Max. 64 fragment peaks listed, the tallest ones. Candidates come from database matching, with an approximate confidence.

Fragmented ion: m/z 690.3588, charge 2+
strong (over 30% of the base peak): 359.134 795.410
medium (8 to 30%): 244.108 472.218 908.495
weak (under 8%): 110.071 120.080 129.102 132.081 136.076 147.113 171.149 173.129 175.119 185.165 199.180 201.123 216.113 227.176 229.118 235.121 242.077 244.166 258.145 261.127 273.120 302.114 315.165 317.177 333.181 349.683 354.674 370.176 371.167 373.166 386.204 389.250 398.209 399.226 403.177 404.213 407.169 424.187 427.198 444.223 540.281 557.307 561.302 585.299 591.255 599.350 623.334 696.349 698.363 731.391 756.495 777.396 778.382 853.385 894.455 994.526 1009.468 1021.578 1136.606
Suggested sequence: GWDLLPHGDTIR
P(correct): 99%
Precursor error: +2.7 ppm | Intensity explained: 74% | Cleavages seen: 8 of 11 | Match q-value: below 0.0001 | Organism: Sordaria macrospora | Measured neutral mass: 1378.703 Da
Assignments: 110.07 is Imm-H | 175.12 is y1 | 199.18 is internal LL-CO | 216.11 is a2 | 227.18 is internal LL | 229.12 is internal DL | 235.12 is internal PH | 244.11 is b2 | 302.11 is internal WD | 349.68 is y6^2+ | 359.13 is b3 | 389.25 is y3 | 398.21 is y7^2+ | 407.17 is internal PHGD | 444.22 is a4 | 472.22 is b4 | 557.31 is a5 | 561.30 is y5 | 585.30 is b5 | 698.36 is y6 | 777.40 is y7-H2O | 778.38 is y7-NH3 | 795.41 is y7 | 908.50 is y8 | 1021.58 is y9 | 1136.61 is y10
Apparently also in the isolation window: ISNAVYDVIAEGK, 2+, precursor 689.86. Ions: 147.11 is y1 | 201.12 is b2 | 315.17 is b3 | 386.20 is b4 | 404.21 is y4 | 731.39 is y7 | 894.46 is y8

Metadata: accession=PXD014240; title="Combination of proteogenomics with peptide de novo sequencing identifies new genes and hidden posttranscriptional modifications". The sample analysed here came from Sordaria macrospora. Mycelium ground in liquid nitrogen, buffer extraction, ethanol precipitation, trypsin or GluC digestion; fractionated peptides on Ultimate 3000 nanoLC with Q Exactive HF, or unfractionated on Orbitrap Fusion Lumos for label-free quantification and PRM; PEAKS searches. Sample details: strain: R19027 (wild type); genotype: wild type; genome: PRJNA391581; material: mycelium; time: 7 days; medium: BMM liquid medium; method: trypsin digestion, pH 8. Protein cleavage by trypsin.